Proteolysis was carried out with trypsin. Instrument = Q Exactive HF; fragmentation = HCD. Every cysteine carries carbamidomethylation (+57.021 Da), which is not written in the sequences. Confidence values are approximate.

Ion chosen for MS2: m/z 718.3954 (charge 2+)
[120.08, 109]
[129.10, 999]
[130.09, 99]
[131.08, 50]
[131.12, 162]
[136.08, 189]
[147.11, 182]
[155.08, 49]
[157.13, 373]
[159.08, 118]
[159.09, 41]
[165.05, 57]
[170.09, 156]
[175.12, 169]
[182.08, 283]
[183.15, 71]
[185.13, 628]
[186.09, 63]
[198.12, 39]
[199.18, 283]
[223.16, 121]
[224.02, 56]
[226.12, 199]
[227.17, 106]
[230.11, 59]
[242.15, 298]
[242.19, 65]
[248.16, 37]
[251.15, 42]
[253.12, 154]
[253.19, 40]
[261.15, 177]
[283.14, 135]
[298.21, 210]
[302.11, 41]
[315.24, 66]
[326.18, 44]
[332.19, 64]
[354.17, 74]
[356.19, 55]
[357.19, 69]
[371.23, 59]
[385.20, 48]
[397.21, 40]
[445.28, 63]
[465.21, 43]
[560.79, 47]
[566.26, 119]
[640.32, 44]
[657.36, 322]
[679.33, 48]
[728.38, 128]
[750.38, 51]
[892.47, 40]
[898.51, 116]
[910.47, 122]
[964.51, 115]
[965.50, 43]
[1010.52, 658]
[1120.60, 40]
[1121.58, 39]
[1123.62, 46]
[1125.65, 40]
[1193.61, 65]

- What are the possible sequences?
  {"ALLQPGQAPDIANK": 0.99}

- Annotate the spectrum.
  y1-H2O	129.10
y1-NH3	130.09
y1	147.11
a2	157.13
b2	185.13
y2	261.15
int QPG	283.14
b3	298.21
y3	332.19
int PGQA	354.17
y7-NH3^2	356.19
int APDI	397.21
y4	445.28
y11-H2O^2	560.79
int PGQAPD	566.26
y6	657.36
y10	1010.52

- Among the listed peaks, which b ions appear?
  b2 and b3.